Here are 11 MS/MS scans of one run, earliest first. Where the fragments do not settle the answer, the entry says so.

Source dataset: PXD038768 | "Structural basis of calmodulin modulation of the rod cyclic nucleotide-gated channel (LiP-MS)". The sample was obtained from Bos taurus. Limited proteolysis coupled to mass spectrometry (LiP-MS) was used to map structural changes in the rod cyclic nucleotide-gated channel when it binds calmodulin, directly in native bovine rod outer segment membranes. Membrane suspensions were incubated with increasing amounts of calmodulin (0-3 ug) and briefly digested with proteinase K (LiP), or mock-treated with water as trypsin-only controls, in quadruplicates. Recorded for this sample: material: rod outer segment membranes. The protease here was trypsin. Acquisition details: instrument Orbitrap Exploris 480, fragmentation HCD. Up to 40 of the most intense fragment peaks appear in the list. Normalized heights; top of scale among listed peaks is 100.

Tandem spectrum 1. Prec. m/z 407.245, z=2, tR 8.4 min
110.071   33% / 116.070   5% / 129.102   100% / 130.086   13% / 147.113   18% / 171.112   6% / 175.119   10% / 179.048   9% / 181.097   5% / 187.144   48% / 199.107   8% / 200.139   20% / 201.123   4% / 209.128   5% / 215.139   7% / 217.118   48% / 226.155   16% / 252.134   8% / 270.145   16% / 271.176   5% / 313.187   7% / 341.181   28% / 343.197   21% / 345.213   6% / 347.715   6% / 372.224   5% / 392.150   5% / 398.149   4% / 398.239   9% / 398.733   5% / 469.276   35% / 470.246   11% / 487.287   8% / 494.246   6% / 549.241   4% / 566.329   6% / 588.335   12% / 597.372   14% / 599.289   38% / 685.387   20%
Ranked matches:
1. KPTAAKPT	secure, 99%
Calculated mass: 812.4756 Da; Bonds covered: 7 of 7; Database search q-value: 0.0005; From protein: Microtubule-associated protein 4 (MAP4, P36225); Residues whose order the peaks leave open: none
Assignments:
199.107	y_2-H2O
209.128	b_2-NH3
217.118	y_2
226.155	b_2
252.134	internal PTA-H2O
270.145	internal PTA
271.176	internal AAK
341.181	internal PTAA
343.197	y_7++
345.213	y_3
347.715	b_7++
372.224	internal TAAK
398.239	b_4
398.733	precursor-NH3++
469.276	b_5
487.287	y_5
566.329	internal PTAAKP
588.335	y_6
597.372	b_6
685.387	y_7

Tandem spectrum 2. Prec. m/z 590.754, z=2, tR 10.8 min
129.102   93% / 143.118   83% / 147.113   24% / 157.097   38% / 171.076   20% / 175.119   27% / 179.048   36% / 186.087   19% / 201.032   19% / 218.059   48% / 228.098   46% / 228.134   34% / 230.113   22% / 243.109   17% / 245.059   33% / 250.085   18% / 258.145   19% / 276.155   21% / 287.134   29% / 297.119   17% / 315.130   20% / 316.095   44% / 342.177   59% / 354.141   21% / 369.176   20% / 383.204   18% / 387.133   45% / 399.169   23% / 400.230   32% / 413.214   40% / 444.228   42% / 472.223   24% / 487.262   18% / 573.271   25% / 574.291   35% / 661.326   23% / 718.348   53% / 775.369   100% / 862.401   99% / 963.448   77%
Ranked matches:
1. GC(+57.02)TSGGSSSPGAR	secure, 99%
Calculated mass: 1179.4938 Da; Bonds covered: 9 of 12; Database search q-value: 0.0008; From protein: Aspartyl/asparaginyl beta-hydroxylase (ASPH, Q28056); Residues whose order the peaks leave open: G1-C2, P10-A12
Assignments:
175.119	y_1
218.059	b_2
383.204	y_4-NH3
400.230	y_4
487.262	y_5
574.291	y_6
661.326	y_7
718.348	y_8
775.369	y_9
862.401	y_10
963.448	y_11

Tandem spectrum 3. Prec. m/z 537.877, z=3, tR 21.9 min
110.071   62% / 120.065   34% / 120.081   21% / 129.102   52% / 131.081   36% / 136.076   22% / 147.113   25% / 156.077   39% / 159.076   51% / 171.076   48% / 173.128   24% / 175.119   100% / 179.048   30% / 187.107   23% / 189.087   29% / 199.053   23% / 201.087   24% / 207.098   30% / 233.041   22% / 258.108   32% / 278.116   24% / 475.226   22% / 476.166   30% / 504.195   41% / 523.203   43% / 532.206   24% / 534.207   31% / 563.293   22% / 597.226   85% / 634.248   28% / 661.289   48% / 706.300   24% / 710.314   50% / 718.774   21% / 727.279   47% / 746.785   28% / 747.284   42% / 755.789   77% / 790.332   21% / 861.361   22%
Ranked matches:
1. TGGEAEAPAEGENGER and a calcium ion in place of two protons (+37.947 Da), position not fixed by the fragments	probable, 90%
From protein: Sodium/potassium/calcium exchanger 1 (SLC24A1, Q28139)
Assignments:
131.081	a_2
159.076	b_2
175.119	y_1
258.108	internal GEA
475.226	y_4
504.195	y_15+++
532.206	precursor-NH3+++
634.248	y_12++
661.289	y_6
727.279	y_14++
746.785	y_15-H2O++
747.284	y_15-H2O++ isotope
755.789	y_15++
790.332	y_7
861.361	y_8

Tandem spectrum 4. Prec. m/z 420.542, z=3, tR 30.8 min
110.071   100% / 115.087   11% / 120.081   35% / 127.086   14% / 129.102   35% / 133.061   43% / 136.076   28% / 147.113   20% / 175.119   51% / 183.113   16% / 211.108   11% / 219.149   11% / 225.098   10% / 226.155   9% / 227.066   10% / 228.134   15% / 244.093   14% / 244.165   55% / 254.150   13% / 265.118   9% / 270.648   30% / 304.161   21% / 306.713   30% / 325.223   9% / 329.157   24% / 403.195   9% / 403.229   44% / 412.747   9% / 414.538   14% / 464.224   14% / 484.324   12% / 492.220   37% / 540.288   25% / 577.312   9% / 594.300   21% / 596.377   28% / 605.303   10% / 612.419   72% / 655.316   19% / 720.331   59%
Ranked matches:
1. (+57.02)-RDYIDHVER	uncertain, 50%
2. RD(+57.02)YIDHVER	outside chance, 20%
Assignments under the best match:
110.071	immonium H
136.076	immonium Y
175.119	y_1
270.648	y_4++
304.161	y_2
329.157	b_2
403.229	y_3
414.538	precursor-H2O+++
464.224	a_3
492.220	b_3
540.288	y_4
577.312	a_4
605.303	b_4
655.316	y_5
720.331	b_5

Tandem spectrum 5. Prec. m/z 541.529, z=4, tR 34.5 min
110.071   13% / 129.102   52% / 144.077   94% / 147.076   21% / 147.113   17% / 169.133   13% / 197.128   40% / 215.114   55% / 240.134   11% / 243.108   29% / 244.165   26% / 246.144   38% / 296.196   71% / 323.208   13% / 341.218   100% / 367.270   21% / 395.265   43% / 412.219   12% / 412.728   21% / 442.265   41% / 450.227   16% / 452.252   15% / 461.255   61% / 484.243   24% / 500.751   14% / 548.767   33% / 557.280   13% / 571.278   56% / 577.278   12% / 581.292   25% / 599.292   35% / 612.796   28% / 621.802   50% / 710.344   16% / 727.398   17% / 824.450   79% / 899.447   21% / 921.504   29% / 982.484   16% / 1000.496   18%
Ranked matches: unknown

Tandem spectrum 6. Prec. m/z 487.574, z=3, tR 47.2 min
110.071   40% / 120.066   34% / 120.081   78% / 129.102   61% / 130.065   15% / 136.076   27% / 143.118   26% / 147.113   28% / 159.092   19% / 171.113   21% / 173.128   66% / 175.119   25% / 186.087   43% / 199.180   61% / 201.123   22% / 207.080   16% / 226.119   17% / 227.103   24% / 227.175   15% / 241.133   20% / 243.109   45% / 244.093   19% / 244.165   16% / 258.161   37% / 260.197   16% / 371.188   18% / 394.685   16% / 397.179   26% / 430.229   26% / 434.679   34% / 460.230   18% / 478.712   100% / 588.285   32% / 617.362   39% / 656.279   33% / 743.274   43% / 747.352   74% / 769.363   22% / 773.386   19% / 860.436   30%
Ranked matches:
1. WVPEITH(+57.02)HC(+57.02)PK	outside chance, 20%
2. WVPEITHH(+57.02)C(+57.02)PK	outside chance, 15%
Assignments under the best match:
110.071	immonium H
129.102	y_1-H2O
147.113	y_1
159.092	immonium W
244.165	y_2
258.161	a_2
588.285	y_9++

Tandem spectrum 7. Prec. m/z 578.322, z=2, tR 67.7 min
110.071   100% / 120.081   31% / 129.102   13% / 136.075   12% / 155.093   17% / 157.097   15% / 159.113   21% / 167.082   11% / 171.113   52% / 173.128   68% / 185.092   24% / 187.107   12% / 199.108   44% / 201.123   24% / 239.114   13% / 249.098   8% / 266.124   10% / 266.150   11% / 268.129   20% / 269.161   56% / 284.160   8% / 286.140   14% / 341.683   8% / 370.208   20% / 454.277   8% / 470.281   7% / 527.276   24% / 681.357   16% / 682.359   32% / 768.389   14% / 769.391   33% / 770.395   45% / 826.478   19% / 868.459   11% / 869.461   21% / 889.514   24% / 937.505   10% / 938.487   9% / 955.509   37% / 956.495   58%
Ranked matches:
1. SLESTLAHGLK	uncertain, 60%
Assignments:
110.071	immonium H
129.102	y_1-H2O
173.128	a_2
201.123	b_2
266.124	internal AHG
454.277	y_4
826.478	y_8
937.505	y_9-H2O
938.487	y_9-NH3
955.509	y_9

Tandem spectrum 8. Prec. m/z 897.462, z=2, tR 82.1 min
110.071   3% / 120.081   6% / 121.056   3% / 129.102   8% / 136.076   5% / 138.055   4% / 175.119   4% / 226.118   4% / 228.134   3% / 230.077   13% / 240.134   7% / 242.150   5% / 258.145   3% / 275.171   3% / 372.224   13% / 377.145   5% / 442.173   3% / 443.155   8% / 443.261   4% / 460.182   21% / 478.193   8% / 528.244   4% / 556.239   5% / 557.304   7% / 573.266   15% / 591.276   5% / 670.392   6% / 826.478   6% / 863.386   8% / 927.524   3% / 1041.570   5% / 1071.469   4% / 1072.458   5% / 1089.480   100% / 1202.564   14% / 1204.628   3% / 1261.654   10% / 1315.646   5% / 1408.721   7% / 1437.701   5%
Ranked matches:
1. GSLQFGYNTGVINAPQK	secure, 99%
Calculated mass: 1792.9108 Da; Bonds covered: 12 of 16; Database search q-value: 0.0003; From protein: Solute carrier family 2, facilitated glucose transporter member 1 (SLC2A1, P27674); Residues whose order the peaks leave open: G1-L3, G10-V11, Q16-K17
Assignments:
120.081	immonium F
129.102	y_1-H2O
136.076	immonium Y
240.134	b_3-H2O
258.145	b_3
275.171	y_2
372.224	y_3
443.261	y_4
557.304	y_5
573.266	b_6-NH3
670.392	y_6
826.478	y_8
927.524	y_9
1041.570	y_10
1204.628	y_11
1261.654	y_12
1408.721	y_13

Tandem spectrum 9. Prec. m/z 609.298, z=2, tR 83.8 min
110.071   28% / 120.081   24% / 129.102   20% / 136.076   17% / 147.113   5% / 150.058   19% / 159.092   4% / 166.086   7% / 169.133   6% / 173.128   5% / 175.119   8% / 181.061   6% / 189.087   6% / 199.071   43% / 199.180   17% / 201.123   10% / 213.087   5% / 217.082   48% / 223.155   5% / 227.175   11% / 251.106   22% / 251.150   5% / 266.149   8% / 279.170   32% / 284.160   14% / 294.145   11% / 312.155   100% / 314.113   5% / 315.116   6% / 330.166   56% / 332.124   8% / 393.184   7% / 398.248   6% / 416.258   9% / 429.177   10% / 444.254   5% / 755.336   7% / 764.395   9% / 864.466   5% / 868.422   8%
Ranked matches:
1. SKFGDGYIVTM	favoured, 80%
Assignments:
120.081	immonium F
136.076	immonium Y
150.058	y_1
251.106	y_2
755.336	b_7
868.422	b_8

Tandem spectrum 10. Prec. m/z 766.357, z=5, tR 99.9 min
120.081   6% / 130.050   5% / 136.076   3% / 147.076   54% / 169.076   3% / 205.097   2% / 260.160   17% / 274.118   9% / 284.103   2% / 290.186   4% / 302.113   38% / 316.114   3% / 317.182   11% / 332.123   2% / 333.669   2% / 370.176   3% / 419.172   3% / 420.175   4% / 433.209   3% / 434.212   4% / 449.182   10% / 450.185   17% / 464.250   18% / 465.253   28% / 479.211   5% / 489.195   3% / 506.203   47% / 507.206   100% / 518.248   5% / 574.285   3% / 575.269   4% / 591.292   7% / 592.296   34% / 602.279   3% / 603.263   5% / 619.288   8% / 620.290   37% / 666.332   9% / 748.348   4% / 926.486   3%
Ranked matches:
1. EDALPDLKTEYEVDSEDRSGQYSC(+57.02)IFLPEHAGR with an M+1 precursor	uncertain, 55%
Assignments:
120.081	immonium F
136.076	immonium Y
316.114	b_3
333.669	y_6++
591.292	y_10-H2O++
666.332	y_6
926.486	y_8

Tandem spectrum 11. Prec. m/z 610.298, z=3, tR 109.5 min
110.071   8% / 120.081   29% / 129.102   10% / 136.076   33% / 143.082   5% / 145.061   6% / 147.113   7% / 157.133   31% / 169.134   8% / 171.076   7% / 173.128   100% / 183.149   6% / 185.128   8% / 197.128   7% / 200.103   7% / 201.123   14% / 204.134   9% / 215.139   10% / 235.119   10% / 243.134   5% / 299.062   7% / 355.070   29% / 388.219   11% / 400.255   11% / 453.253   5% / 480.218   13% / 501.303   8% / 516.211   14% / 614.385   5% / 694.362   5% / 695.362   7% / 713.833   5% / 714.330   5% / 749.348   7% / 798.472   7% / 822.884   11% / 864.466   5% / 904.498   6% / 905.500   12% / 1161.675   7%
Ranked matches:
1. AIFASGSPFDPVTLPSGK plus a calcium ion in place of two protons (+37.947 Da), site not determined	uncertain, 40%
Assignments:
120.081	immonium F
129.102	y_1-H2O
147.113	y_1
157.133	a_2
185.128	b_2
204.134	y_2
388.219	y_4
501.303	y_5
713.833	y_14++
714.330	y_14++ isotope
749.348	y_15++
798.472	y_8
822.884	y_16++